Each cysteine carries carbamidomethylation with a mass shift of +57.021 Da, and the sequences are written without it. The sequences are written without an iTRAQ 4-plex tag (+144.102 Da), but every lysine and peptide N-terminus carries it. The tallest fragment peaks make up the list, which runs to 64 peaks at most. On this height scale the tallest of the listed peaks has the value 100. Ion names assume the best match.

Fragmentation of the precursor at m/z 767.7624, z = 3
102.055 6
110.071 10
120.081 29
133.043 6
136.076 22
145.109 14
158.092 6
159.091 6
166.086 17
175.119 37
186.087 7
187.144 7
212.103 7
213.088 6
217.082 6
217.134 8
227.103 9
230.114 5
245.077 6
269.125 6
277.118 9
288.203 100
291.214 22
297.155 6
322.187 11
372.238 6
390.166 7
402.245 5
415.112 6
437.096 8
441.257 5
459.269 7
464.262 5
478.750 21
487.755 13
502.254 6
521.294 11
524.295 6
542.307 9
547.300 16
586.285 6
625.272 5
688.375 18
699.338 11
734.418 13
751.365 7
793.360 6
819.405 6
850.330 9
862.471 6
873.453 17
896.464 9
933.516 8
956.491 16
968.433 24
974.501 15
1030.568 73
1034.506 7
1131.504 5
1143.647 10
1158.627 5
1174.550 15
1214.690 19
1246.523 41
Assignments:
ion	m/z
y9	1030.568
y1	175.119
imm(F)	120.081
y11	1214.690
b6	688.375
b8	873.453
b9-H2O	956.491
b9	974.501
intact tag	145.109
y6	734.418
y2	322.187
y10	1143.647
b5-H2O	542.307
y8	933.516
b4	459.269
imm(E)	102.055
y7	862.471
b3	372.238
y1-NH3	158.092
internal PAQ	297.155
b11	1158.627
b4-H2O	441.257
ID: GLGSTQGQTIALPAQGLIEFR
Estimated confidence: 99%
Modified residues: only the fixed ones
Theoretical neutral mass: 2300.2610 Da
Error: +1.9 ppm
Bonds covered: 13 of 20
Termini: one end was not made by the enzyme

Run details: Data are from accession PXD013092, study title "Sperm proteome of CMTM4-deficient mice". Species sampled: Mus musculus. Sample details: material: sperm; itraq mix: Cmtm4 knockout and wild type. The digesting enzyme was trypsin. Analysis was carried out on Q Exactive.